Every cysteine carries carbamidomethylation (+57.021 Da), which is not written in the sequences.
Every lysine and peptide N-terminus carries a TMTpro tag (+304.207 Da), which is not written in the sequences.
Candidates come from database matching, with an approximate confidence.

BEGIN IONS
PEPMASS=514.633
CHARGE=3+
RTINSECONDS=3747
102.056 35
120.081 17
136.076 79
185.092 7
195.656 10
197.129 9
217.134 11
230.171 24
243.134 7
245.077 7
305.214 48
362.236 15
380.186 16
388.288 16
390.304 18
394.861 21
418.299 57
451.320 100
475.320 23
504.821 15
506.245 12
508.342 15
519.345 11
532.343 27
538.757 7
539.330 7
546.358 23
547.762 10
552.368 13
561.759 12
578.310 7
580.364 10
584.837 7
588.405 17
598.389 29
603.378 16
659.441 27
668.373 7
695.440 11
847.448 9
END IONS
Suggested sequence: INAEDPFK
Confidence: very strong
Close rivals: none found
PTMs: only the fixed ones | Chemical formula: C58[13C]14H114N12[15N]4O20 | Share of listed intensity explained: 45% | Bond coverage: 6 of 7 | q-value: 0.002
Matched peaks:
m/z 102.06: immonium E
m/z 120.08: immonium F
m/z 305.21: whole tag
m/z 390.30: a1+
m/z 418.30: b1+
m/z 451.32: y1+
m/z 532.34: b2+
m/z 598.39: y2+
m/z 603.38: b3+
m/z 695.44: y3+
m/z 847.45: b5+

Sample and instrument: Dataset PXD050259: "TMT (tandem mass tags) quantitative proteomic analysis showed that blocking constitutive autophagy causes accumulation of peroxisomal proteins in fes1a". The analysed material came from Arabidopsis thaliana. Experimental condition: material: seedlings; medium: MS solid medium. Enzyme used for proteolysis: trypsin. Instrument: Q Exactive HF (fragmentation by HCD).